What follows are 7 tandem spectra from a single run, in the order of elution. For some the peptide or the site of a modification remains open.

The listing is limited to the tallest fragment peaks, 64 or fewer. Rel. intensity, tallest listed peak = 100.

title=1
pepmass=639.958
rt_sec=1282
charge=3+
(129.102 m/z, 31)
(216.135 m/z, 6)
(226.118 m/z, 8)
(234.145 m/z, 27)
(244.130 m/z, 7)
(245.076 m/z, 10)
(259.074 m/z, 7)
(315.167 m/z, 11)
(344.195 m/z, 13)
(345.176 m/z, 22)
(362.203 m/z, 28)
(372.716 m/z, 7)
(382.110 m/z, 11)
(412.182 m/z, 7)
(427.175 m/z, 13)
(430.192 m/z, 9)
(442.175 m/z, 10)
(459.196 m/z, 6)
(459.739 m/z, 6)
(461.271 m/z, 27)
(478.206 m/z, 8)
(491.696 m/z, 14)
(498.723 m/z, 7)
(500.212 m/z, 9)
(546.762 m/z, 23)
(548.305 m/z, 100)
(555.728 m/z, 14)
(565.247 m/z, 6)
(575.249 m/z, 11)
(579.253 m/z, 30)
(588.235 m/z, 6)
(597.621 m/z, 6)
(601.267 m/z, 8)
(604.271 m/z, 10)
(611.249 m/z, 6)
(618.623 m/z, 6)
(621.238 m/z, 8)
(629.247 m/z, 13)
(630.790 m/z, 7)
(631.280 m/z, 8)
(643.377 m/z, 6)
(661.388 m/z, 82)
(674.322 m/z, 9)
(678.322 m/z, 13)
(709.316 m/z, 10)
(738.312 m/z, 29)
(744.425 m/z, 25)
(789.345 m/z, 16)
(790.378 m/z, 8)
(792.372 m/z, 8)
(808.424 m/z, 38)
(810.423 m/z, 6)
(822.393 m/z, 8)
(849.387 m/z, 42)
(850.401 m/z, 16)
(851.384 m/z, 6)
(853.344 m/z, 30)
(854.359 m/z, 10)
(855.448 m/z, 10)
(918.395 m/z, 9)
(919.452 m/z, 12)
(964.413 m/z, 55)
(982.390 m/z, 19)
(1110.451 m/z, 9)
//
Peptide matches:
- MSM(+31.99)KEVDEQM(+15.99)LSVQSK (moderate)
- M(+31.99)SMKEVDEQM(+15.99)LSVQSK (very low)
Fragment ions for the first candidate:
548.305  y5
661.388  y6
808.424  y7
129.102  y1-H2O
853.344  b7
738.312  b6
362.203  y3
461.271  y4
234.145  y2
744.425  y7-CH4SO
345.176  y3-NH3
982.390  b8
850.401  y14++
555.728  b9++
491.696  b8++
427.175  b7++
629.247  b10++
344.195  y3-H2O
919.452  y8-NH3
315.167  int. SVQ
382.110  b3
245.076  int. DE
1110.451  b9
621.238  b5-H2O
643.377  y6-H2O
459.739  y8-H2O++
216.135  y2-H2O
618.623  parent-CH4SO+++

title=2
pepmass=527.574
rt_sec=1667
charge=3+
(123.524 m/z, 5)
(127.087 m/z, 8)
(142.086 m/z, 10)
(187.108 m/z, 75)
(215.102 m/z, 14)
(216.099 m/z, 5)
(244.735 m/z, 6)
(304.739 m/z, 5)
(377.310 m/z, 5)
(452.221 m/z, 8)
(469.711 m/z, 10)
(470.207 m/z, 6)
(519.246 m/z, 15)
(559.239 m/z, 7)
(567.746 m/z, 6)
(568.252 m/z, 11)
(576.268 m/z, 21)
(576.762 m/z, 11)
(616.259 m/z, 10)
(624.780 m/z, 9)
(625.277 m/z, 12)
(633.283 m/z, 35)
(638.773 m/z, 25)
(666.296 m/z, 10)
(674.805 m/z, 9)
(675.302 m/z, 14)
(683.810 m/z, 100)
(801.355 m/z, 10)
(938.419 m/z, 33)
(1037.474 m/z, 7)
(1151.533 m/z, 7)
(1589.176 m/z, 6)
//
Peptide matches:
- DVTNNVHYE(+57.02)NYR (moderate)
Fragment ions:
683.810  y10++
187.108  a2
633.283  y9++
938.419  y6
576.268  y8++
519.246  y7++
215.102  b2
675.302  y10-NH3++
625.277  y9-NH3++ 13C
469.711  y6++
801.355  y5
624.780  y9-NH3++
674.805  y10-H2O++
452.221  y3
1037.474  y7
1151.533  y8
567.746  y8-NH3++
216.099  int. TN

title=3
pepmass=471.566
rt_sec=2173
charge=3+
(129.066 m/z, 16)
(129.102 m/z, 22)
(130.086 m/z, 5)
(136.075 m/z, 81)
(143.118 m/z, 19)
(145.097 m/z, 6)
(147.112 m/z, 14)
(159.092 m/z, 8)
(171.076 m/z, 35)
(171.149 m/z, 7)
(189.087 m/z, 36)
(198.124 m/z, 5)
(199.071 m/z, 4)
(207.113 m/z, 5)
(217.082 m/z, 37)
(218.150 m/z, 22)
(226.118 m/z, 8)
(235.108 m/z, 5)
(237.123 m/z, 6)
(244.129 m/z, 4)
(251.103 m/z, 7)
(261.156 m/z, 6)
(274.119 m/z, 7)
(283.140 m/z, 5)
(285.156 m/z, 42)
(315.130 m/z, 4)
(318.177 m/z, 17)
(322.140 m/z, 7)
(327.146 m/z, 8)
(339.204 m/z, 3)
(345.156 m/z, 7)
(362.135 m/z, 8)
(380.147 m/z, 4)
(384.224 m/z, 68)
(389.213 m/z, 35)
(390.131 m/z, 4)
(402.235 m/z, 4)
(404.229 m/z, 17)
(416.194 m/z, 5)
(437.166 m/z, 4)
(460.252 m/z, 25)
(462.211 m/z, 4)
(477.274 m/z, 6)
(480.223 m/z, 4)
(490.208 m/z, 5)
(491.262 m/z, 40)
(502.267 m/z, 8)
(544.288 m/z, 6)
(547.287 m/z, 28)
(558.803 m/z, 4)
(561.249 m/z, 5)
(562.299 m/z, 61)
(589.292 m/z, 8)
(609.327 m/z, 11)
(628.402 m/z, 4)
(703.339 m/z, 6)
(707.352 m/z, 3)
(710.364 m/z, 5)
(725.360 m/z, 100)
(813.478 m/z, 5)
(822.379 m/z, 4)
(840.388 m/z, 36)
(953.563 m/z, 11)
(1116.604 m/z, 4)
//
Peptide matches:
- (+57.02)-INVYYNEAAGNK (moderate)
Fragment ions:
136.075  Y immonium
384.224  b3
285.156  b2
389.213  y4
547.287  b4
460.252  y5
129.102  y1-H2O
143.118  a1
318.177  y3
147.112  y1
589.292  y6
703.339  y7
261.156  y2
130.086  y1-NH3
244.129  y2-NH3
315.130  int. NEA

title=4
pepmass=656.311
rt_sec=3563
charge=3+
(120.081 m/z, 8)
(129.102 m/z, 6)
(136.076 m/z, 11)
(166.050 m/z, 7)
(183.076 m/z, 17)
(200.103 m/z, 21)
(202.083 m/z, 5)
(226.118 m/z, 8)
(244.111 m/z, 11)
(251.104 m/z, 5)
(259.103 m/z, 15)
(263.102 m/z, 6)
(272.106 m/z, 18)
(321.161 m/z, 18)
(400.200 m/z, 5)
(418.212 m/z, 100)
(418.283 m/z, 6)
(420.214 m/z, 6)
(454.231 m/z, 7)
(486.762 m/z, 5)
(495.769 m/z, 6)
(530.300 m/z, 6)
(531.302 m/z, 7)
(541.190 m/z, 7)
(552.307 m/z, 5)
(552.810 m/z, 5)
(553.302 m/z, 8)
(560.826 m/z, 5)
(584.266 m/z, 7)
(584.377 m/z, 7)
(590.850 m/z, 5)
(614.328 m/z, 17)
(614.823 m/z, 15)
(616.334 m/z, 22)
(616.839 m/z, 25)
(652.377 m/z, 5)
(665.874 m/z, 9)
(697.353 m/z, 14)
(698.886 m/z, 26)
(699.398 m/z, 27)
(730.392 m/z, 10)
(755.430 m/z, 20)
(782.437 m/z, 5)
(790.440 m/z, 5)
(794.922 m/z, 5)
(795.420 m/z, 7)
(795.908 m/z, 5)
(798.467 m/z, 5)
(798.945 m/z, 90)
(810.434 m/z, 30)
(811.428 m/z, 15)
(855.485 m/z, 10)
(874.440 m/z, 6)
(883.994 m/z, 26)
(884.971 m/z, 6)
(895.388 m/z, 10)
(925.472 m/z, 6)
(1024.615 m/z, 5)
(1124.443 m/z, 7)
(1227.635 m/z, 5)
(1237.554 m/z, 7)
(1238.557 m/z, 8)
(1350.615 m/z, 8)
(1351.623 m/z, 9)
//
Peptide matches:
- AQFDYDPQKDDLIPC(+71.04)K (low)
Fragment ions:
418.212  y3
200.103  b2
321.161  y2
614.328  y10++
183.076  b2-NH3
697.353  int. PQKDDL
136.076  Y immonium
120.081  F immonium
531.302  y4
584.266  int. PQKDD
874.440  y7
129.102  y1-H2O
1227.635  y10
400.200  y3-H2O

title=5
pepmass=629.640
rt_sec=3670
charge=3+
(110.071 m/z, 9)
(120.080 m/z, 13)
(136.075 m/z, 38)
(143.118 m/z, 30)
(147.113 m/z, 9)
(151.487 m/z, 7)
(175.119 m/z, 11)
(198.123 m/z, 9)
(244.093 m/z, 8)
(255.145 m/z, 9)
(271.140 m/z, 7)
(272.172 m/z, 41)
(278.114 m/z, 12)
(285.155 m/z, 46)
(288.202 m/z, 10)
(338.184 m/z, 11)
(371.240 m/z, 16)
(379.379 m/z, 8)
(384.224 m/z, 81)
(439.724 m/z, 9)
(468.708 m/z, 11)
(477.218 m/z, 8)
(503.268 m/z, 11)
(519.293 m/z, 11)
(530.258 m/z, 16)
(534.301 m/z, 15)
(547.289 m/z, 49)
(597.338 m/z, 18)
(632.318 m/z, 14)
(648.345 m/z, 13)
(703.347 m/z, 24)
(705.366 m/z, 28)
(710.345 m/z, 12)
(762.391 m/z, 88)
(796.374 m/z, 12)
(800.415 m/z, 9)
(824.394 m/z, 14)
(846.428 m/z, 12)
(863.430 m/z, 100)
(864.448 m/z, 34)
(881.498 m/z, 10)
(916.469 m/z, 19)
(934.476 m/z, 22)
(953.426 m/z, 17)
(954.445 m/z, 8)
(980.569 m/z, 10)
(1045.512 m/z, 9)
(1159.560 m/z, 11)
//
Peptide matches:
- (+57.02)-INVYYNEATGGNYVPR (moderate)
Fragment ions:
863.430  y8
762.391  y7
384.224  b3
547.289  b4
285.155  b2
272.172  y2
136.075  Y immonium
143.118  a1
705.366  y6
934.476  y9
916.469  y9-H2O
953.426  b7
530.258  b4-NH3
371.240  y3
534.301  y4
824.394  b6
648.345  y5
710.345  b5
278.114  int. YN
519.293  a4
175.119  y1
1159.560  y11-H2O
255.145  y2-NH3
1045.512  y10-H2O
244.093  int. NE

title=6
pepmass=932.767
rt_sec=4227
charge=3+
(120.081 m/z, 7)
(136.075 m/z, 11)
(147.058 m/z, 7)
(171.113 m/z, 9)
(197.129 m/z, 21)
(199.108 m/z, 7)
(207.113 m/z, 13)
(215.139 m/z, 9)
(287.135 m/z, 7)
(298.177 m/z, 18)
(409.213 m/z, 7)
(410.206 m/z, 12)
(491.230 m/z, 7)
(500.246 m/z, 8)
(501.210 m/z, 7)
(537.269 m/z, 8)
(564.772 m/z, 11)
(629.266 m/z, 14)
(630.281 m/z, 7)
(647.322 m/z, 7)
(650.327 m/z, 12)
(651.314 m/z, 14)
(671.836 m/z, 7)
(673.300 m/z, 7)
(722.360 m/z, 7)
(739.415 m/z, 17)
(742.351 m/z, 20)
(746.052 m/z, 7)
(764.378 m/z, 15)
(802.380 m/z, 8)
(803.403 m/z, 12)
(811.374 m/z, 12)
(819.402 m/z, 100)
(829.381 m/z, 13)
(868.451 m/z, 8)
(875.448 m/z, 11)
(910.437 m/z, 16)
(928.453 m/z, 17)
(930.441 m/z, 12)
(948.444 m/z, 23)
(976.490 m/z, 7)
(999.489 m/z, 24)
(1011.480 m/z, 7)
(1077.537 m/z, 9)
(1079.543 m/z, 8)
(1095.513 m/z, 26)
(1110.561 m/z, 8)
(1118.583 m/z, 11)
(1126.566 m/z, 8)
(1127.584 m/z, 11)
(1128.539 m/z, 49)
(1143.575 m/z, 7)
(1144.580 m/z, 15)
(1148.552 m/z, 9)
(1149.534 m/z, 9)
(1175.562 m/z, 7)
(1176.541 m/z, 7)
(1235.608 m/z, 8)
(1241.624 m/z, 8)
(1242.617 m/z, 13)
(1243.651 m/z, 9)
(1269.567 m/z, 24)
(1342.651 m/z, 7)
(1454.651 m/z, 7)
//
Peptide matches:
- AYHEQLTVAEITNAC(+57.02)FEPANQM(+31.99)VK (low)
Fragment ions:
819.402  y7
1095.513  y9
948.444  y8
742.351  b6
651.314  y5
629.266  b5
207.113  a2
930.441  y8-H2O
410.206  y7++
136.075  Y immonium
1148.552  y20++
802.380  y7-NH3
537.269  y4
409.213  y3
673.300  int. PANQM(+31.99)V
120.081  F immonium
501.210  b4
287.135  int. TNA

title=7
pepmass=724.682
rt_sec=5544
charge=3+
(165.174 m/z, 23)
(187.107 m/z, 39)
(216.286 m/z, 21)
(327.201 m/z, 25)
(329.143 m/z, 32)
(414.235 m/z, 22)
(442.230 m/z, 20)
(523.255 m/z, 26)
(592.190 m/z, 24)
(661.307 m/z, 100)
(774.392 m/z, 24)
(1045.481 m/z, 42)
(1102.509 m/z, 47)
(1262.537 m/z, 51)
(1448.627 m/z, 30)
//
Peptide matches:
- DVGGIVLANAC(+57.02)GPC(+71.04)IGQWDR (low)
Fragment ions:
661.307  y5
1262.537  y10
1102.509  y9
1045.481  y8
187.107  a2
329.143  b4
523.255  y8++
327.201  int. VGGI
774.392  y6
414.235  a5
442.230  b5

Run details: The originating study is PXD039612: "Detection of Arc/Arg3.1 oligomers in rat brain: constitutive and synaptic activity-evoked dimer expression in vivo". Sample organism: Rattus norvegicus. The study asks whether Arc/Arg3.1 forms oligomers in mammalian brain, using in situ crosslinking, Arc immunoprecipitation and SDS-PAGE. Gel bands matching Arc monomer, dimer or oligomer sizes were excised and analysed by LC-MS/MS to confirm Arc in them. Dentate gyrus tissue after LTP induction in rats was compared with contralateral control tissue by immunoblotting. Protein digestion was performed with trypsin. Precursors were fragmented using HCD; instrument: Orbitrap Exploris 480.